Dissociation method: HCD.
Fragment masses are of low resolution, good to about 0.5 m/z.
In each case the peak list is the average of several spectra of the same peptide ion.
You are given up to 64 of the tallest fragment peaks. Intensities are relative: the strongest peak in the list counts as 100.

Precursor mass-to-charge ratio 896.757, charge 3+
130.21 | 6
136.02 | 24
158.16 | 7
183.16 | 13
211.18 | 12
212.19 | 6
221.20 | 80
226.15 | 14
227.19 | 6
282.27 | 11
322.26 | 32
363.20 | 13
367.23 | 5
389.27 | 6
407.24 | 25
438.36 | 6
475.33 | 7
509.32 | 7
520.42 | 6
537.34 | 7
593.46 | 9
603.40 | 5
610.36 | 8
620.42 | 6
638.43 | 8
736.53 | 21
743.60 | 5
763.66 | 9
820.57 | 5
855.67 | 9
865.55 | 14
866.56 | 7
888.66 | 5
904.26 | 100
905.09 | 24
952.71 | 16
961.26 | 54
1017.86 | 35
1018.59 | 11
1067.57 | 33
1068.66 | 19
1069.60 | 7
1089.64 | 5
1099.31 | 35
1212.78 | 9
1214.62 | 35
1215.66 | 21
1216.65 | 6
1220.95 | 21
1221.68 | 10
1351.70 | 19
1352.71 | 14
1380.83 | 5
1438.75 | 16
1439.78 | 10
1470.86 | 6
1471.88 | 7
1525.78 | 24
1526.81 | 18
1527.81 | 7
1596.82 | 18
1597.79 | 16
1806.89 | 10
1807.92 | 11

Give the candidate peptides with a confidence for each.
TFNEYLNPLASSHFTTEGEVEFR (confidence 0.99)

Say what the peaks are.
136.02: imm. Y
158.16: y1-NH3
221.20: a2
226.15: y3^2
322.26: y2
363.20: b3
475.33: b4-NH3
509.32: y13^3
638.43: b5-NH3
736.53: y6
763.66: y13^2
855.67: y15^2
865.55: y7
866.56: y7 13C
904.26: y16^2
961.26: y17^2
1017.86: y18^2
1067.57: y9
1068.66: y9 13C
1099.31: y19^2
1214.62: y10
1215.66: y10 13C
1220.95: y21^2
1351.70: y11
1352.71: y11 13C
1438.75: y12
1439.78: y12 13C
1525.78: y13
1526.81: y13 13C
1596.82: y14
1597.79: y14 13C
1806.89: y16
1807.92: y16 13C

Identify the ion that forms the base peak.
That peak, m/z 904.26, is y16^2: the last 16 residues (PLASSHFTTEGEVEFR), charge 2+.

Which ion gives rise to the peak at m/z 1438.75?
m/z 1438.75 is assigned as y12, that is, the last 12 residues (SHFTTEGEVEFR), charge 1+.

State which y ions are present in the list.
y2, y3, y6, y7, y9, y10, y11, y12, y13, y14, y15, y16, y17, y18, y19 and y21.

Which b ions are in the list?
b3.